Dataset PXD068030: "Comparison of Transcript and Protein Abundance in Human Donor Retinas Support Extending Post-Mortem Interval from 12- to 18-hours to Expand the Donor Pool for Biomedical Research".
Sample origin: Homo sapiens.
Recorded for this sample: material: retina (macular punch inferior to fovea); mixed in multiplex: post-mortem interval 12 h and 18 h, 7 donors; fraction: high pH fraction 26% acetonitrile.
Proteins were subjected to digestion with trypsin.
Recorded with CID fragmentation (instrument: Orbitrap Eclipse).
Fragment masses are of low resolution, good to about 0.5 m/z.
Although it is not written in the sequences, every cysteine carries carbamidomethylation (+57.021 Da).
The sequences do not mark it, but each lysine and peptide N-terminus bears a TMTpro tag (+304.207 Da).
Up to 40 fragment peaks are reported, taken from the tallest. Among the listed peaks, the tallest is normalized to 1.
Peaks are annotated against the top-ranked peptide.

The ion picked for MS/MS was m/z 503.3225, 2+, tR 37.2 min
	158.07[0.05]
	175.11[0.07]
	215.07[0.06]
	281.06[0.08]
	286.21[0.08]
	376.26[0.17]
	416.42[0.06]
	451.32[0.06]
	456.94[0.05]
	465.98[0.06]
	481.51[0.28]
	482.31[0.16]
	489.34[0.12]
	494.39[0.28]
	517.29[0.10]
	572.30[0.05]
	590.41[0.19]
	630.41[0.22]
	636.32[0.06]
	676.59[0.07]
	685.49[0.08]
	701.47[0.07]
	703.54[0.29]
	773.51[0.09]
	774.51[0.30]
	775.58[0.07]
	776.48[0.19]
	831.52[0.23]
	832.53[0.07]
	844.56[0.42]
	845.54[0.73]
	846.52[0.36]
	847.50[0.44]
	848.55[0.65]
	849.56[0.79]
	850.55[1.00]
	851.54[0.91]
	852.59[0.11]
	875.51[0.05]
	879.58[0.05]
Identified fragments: 158.07 y1-NH3, 175.11 y1, 215.07 y2-NH3, 286.21 y3-NH3, 376.26 b1, 416.42 y4, 489.34 b2, 494.39 precursor-H2O++, 517.29 y5, 572.30 b3-H2O, 590.41 b3, 630.41 y6, 685.49 b4-H2O, 703.54 b4, 774.51 b5, 775.58 b5 M+1, 831.52 b6, 832.53 b6 M+1
Best match: AITIAGR, very strong
Molecular formula: C38[13C]7H81N11[15N]2O12
Monoisotopic mass: 1004.6303 Da
Bond coverage: 6 of 6
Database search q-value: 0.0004
Protein: Dihydropyrimidinase-related protein 1 (CRMP1, Q14194)
Organism: Homo sapiens